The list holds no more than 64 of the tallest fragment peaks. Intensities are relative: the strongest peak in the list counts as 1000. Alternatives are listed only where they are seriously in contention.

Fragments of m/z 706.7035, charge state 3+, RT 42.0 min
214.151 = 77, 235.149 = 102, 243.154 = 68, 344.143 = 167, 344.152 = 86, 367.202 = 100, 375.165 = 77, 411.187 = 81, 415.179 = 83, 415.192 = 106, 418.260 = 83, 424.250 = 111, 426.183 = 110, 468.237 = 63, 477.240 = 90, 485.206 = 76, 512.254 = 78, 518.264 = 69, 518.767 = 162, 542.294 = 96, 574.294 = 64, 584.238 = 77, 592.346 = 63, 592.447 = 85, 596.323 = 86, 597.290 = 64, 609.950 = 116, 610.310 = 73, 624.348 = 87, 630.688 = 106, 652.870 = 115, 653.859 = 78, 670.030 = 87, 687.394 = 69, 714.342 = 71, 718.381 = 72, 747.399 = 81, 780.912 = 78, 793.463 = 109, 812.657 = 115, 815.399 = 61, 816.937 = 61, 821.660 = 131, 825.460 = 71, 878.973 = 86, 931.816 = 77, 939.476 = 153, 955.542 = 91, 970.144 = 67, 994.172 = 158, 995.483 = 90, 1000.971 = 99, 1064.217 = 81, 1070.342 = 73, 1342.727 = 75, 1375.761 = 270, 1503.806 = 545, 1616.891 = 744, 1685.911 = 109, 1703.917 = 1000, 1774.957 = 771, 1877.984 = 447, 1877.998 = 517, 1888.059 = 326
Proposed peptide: DDLASLQALRPLNAYGWSK
Confidence: secure, 99%
Also possible: none
Modified residues: none
Molecular formula: C95H148N26O29
Explained intensity: 48%
Backbone bonds with an ion: 10 of 18
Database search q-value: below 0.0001
Protein: ADP-L-glycero-D-manno-heptose-6-epimerase (hldD, A0A0H3C831)
Peak annotations: [(477.240, "y4"), (518.264, "y9^2"), (596.323, "y10^2"), (652.870, "y11^2"), (1375.761, "y12"), (1503.806, "y13"), (1616.891, "y14"), (1703.917, "y15"), (1774.957, "y16"), (1888.059, "y17"), (344.143, "b3"), (415.179, "b4"), (542.294, "b10^2"), (1685.911, "y15-H2O"), (878.973, "y16-H2O^2"), (597.290, "b6-H2O")]

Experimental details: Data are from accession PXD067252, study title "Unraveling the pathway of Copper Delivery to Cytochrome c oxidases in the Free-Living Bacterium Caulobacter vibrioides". The sample analysed here came from Caulobacter vibrioides NA1000. Sample conditions: strain: NA1000; material: whole cells. The proteins underwent trypsin digestion. The instrument used was timsTOF Pro.